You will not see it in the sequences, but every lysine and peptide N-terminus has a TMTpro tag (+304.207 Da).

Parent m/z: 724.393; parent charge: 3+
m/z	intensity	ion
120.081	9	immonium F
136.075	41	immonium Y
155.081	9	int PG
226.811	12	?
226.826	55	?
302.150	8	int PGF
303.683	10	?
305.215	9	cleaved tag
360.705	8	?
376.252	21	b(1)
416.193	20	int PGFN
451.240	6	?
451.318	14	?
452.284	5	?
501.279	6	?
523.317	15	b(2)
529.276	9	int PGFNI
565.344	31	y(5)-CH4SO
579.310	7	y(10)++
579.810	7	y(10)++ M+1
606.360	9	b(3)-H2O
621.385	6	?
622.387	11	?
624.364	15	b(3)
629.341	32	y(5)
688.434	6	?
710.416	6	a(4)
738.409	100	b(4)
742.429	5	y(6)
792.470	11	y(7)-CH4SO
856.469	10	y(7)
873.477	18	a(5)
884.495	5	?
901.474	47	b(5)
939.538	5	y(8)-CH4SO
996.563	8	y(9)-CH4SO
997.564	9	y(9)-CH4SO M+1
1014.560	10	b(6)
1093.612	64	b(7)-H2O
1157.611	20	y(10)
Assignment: AFTNYLPGFNIPM(ox)LPR
Est. probability: 99%
Intensity explained: 80% | Bonds covered: 9 of 15 | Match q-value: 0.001 | Measured neutral mass: 2170.157 Da

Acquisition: Digestion protease: trypsin. Instrument | Orbitrap Fusion Lumos.